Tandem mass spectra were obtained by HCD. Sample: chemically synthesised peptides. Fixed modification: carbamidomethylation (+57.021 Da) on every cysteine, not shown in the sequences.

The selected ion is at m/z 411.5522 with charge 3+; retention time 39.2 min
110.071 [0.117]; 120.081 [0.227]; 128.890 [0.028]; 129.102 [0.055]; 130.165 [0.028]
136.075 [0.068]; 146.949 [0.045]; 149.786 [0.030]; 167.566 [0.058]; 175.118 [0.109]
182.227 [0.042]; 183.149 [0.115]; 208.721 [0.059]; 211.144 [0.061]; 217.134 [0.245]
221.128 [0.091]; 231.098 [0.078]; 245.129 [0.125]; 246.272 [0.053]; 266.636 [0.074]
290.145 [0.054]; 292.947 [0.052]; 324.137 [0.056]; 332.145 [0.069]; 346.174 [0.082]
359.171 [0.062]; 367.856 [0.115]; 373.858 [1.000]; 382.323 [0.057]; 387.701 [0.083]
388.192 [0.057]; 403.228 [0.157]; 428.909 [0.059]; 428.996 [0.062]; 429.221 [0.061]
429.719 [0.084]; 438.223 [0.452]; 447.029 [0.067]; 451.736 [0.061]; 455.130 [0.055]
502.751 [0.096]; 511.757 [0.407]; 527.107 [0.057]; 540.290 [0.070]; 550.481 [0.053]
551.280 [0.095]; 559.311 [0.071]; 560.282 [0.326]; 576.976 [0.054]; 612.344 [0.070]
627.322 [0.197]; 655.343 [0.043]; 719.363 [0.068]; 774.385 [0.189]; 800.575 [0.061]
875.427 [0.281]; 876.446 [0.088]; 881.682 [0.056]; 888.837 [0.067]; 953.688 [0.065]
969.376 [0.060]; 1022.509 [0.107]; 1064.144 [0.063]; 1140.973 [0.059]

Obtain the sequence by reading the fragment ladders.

The precursor m/z of 411.5522 at charge 3+ translates to a neutral mass of 1231.635 Da.

y series from the C-terminal end, starting value H2O + H+ (19.018):
y1 175.118: +156.100 = R
y2 290.145: +115.027 = D
y3 403.228: +113.083 = L/I
y4 540.290: +137.062 = H
y5 627.322: +87.032 = S
y6 774.385: +147.063 = F
y7 875.427: +101.042 = T
y8 1022.509: +147.082 = F
Gap between the last y ion and the whole peptide (MH+): 210.13 = possibly L/I + P (order not shown)

These steps get as far as [210.13]FTFSHLDR, leaving the gaps open. L = Leu or Ile.

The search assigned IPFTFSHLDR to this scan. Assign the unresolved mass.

IP weighs 210.137, for the gap of 210.13.
Peptide mass: 1231.635 Da (calculated).

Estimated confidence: 0.99
Annotation:
ion	m/z
y9+++	373.86
y7++	438.22
y8++	511.76
y9++	560.28
y7+	875.43
internal-PF-CO	217.13
F immonium	120.08
y5+	627.32
y6+	774.39
y3+	403.23
internal-PF	245.13
H immonium	110.07
a2+	183.15
y1+	175.12
y8+	1022.51
y8-H2O++	502.75
y9-H2O++	551.28
y6++	387.70
internal-PFT	346.17
y4+	540.29
b2+	211.14
y7-H2O++	429.22
y2+	290.15